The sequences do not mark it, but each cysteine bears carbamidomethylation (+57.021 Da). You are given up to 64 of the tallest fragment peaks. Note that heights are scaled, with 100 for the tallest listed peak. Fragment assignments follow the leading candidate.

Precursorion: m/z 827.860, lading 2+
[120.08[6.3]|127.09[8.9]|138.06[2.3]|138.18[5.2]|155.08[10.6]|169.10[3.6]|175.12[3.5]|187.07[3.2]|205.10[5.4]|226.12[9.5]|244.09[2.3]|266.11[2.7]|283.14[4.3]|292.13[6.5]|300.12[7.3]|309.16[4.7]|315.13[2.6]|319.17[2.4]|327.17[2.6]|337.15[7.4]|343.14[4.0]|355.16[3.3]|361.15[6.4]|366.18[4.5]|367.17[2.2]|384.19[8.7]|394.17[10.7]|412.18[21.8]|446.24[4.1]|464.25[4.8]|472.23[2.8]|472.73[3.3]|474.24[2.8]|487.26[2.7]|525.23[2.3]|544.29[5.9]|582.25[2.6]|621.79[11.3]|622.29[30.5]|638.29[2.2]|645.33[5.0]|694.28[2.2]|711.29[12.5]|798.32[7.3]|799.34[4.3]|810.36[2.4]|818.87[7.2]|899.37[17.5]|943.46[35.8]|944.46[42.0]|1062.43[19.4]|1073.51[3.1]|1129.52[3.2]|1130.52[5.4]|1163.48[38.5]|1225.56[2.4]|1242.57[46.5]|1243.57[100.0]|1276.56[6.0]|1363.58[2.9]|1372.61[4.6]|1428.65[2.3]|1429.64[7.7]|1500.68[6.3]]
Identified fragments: y9 1163.48 | y8 1062.43 | y7 899.37 | y6 798.32 | b3 292.13 | b4-H2O 361.15 | Imm-F 120.08 | y10 1276.56 | b2 205.10 | y1 175.12 | b5-H2O 474.24 | y5 638.29
Rank 1: FGSSITYTCNEGYR (0.99)
Modifications: only the fixed ones
Chemical formula: C71H103N19O25S
Theoretical neutral mass: 1653.7093 Da
Bonds covered: 9 of 13
Measured neutral mass: 1653.705 Da

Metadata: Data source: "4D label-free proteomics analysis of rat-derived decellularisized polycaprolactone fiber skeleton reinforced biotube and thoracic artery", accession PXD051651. The sample was prepared from Rattus norvegicus. Conditions of this sample: material: decellularized polycaprolactone fiber reinforced biotube. The digestion used trypsin. Peptides were fragmented with HCD and the spectra were recorded on Orbitrap Fusion.